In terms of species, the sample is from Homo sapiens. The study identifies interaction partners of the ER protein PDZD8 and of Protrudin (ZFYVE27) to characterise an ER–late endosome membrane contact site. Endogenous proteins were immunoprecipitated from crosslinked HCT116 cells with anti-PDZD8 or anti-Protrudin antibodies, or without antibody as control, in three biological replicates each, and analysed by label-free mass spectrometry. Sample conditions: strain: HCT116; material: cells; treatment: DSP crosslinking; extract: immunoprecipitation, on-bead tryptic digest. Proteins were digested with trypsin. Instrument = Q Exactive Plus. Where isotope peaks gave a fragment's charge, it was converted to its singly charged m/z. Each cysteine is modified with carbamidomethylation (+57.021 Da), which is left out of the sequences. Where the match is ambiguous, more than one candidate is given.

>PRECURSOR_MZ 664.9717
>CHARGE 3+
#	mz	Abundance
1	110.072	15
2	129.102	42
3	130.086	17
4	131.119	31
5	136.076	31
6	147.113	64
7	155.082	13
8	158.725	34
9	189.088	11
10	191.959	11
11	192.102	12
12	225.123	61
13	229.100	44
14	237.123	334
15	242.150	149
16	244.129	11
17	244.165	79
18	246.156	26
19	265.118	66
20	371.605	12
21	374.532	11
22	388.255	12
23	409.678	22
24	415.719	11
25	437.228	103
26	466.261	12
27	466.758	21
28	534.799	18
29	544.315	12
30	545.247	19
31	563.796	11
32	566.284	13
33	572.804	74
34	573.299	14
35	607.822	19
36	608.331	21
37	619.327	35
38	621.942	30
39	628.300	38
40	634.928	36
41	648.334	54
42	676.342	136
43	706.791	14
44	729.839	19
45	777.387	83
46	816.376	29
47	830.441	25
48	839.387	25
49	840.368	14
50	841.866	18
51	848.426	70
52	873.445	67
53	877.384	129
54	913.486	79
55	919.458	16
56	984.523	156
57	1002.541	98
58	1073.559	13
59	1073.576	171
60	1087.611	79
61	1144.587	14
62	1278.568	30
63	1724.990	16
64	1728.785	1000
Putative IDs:
1. TYPGVMHSSCPQEMAAVK (confidence 0.90)
Modifications: only the fixed ones
Theoretical neutral mass: 1991.8903 Da
Precursor error: +1.5 ppm
Backbone bonds with an ion: 6 of 17
Protein's organism: Homo sapiens
Measured neutral mass: 1991.893 Da
Labelled peaks: 147.11 [y1] | 388.26 [y4] | 648.33 [y6] | 873.45 [y8] | 437.23 [y8++] | 816.38 [y15++] | 1728.79 [y16] | 265.12 [b2] | 129.10 [y1-H2O] | 130.09 [y1-NH3] | 237.12 [a2] | 155.08 [internal-PG] | 242.15 [internal-AAV] | 110.07 [immonium H] | 136.08 [immonium Y]